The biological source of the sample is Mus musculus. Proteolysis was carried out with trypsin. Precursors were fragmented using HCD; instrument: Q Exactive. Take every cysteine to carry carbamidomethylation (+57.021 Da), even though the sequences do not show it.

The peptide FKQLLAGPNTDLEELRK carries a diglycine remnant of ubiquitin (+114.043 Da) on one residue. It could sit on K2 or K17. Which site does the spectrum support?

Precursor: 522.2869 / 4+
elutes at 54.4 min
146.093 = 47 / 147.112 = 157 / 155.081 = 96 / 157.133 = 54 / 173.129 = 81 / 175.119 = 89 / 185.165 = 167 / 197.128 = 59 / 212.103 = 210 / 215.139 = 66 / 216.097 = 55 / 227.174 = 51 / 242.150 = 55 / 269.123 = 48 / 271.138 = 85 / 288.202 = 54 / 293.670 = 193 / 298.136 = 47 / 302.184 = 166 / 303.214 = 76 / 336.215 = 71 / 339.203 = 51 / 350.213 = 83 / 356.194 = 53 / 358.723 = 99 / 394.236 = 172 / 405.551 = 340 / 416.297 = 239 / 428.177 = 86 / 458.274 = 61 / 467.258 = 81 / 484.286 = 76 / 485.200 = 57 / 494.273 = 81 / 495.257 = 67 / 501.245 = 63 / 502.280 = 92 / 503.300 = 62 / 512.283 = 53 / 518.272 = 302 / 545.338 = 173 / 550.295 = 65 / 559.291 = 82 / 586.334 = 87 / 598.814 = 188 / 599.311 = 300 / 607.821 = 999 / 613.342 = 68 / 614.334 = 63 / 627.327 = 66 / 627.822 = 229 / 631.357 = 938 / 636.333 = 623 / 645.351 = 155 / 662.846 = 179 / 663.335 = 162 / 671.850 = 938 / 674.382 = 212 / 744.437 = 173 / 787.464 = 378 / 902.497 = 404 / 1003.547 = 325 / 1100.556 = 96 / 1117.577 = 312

Judged by y10 2+ at 607.821, b4 at 631.357 and y12 2+ at 671.850, the fit is to K2 and not to K17. FK[GG]QLLAGPNTDLEELRK, with K2 as the site.

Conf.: 0.99
Ions assigned:
| m/z | ion |
|---|---|
| 147.112 | y1 |
| 303.214 | y2 |
| 416.297 | y3 |
| 545.338 | y4 |
| 674.382 | y5 |
| 787.464 | y6 |
| 394.236 | y6 2+ |
| 902.497 | y7 |
| 1003.547 | y8 |
| 502.280 | y8 2+ |
| 1117.577 | y9 |
| 559.291 | y9 2+ |
| 607.821 | y10 2+ |
| 405.551 | y10 3+ |
| 636.333 | y11 2+ |
| 671.850 | y12 2+ |
| 518.272 | b3 |
| 631.357 | b4 |
| 744.437 | b5 |
| 1100.556 | y9-NH3 |
| 550.295 | y9-H2O 2+ |
| 598.814 | y10-H2O 2+ |
| 599.311 | y10-NH3 2+ |
| 627.327 | y11-H2O 2+ |
| 627.822 | y11-NH3 2+ |
| 662.846 | y12-H2O 2+ |
| 663.335 | y12-NH3 2+ |
| 501.245 | b3-NH3 |
| 613.342 | b4-H2O |
| 614.334 | b4-NH3 |
| 155.081 | GP internal |
| 212.103 | PN internal |
| 216.097 | NT internal |
| 227.174 | LL internal |
| 242.150 | QL internal |
| 269.123 | GPN internal |
| 339.203 | LAGP internal |
| 428.177 | PNTD internal |
| 484.286 | K[GG]QL internal |